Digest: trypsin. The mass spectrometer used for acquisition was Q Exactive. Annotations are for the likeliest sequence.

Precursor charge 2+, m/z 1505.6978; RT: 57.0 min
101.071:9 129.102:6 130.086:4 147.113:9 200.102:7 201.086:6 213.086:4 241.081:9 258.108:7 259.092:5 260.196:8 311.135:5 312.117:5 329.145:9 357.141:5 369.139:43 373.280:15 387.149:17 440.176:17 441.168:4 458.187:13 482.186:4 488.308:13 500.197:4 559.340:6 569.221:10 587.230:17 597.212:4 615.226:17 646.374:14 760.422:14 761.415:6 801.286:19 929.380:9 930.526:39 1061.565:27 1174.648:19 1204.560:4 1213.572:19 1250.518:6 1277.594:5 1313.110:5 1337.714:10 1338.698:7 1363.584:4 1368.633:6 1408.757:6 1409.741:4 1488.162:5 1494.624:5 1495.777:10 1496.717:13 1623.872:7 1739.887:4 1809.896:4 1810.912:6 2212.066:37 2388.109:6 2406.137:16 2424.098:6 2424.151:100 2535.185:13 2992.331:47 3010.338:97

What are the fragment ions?
147.113 [y_1 +K] | 260.196 [y_2 +L] | 373.280 [y_3 +L] | 488.308 [y_4 +D] | 559.340 [y_5 +A] | 646.374 [y_6 +S] | 760.422 [y_7 +N] | 930.526 [y_9 +GL] | 1061.565 [y_10 +M] | 1174.648 [y_11 +L] | 1337.714 [y_12 +Y] | 1408.757 [y_13 +A] | 1495.777 [y_14 +S] | 1623.872 [y_15 +K] | 2212.066 [y_21] | 2424.151 [y_23 +PD] | 259.092 [b_2 +EE] | 387.149 [b_3 +Q] | 458.187 [b_4 +A] | 587.230 [b_5 +E] | 129.102 [y_1-H2O] | 130.086 [y_1-NH3] | 2406.137 [y_23-H2O] | 2535.185 [y_24-H2O] | 241.081 [b_2-H2O] | 369.139 [b_3-H2O] | 440.176 [b_4-H2O] | 569.221 [b_5-H2O] | 200.102 [int QA] | 201.086 [int AE] | 213.086 [int PD] | 258.108 [int EQ] | 311.135 [int EQA-H2O] | 329.145 [int EQA] | 500.197 [int PDGTE] | 615.226 [int PDGTED] | 101.071 [Q immonium]

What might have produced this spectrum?
EEQAEPDGTEDADKSAYLMGLNSADLLK
Conf.: very high, 99%
Competing matches: -

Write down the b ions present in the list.
b2, b3, b4 and b5.

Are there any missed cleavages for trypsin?
1, C-terminal to K14.

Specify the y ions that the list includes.
y1, y2, y3, y4, y5, y6, y7, y9, y10, y11, y12, y13, y14, y15, y21 and y23.